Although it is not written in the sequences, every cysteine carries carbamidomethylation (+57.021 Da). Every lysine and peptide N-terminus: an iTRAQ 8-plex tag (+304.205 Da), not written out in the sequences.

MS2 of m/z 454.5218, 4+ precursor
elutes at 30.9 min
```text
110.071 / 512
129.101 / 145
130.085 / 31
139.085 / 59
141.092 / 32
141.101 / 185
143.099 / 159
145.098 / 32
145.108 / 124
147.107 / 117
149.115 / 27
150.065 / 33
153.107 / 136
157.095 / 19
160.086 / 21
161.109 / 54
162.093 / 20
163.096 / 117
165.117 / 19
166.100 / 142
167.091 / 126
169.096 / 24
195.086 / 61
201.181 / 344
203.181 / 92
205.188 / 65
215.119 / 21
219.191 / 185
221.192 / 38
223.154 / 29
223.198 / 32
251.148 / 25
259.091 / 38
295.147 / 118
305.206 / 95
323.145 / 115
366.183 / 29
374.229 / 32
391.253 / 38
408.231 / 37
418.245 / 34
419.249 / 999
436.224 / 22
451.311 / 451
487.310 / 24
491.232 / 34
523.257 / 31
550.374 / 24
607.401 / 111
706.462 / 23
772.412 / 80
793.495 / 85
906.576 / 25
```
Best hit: NPAGAGHLSVGVK [high, 99%]
Mods: only the fixed ones | Monoisotopic mass: 1814.0624 Da | Intensity explained: 57% | Backbone bonds with an ion: 8 of 12 | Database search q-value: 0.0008 | Precursor neutral mass: 1814.058 Da | Order not fixed by the main ion series: P2-G6
Marked peaks: 451.311 [y1], 550.374 [y2], 607.401 [y3], 706.462 [y4], 793.495 [y5], 906.576 [y6], 419.249 [b1], 772.412 [b6], 391.253 [a1], 129.101 [int(VG-CO)], 141.101 [int(PA-CO)], 157.095 [int(VG)], 167.091 [int(GH-CO)], 169.096 [int(PA)], 195.086 [int(GH)], 223.154 [int(HL-CO)], 251.148 [int(HL)], 491.232 [int(PAGAGH)], 110.071 [H immonium], 305.206 [tag ion]

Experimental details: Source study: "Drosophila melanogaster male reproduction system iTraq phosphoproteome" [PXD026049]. The origin of the sample is Drosophila melanogaster. Experimental condition: material: male reproductive system (testis, accessory gland, ejaculatory duct, ejaculatory bulb); extract: TiO2 phosphopeptide enrichment; mixed conditions: Wolbachia wMel-infected and uninfected males, 3 replicates each. The peptides result from digestion with trypsin. Mass spectrometer Q Exactive HF, fragmentation HCD.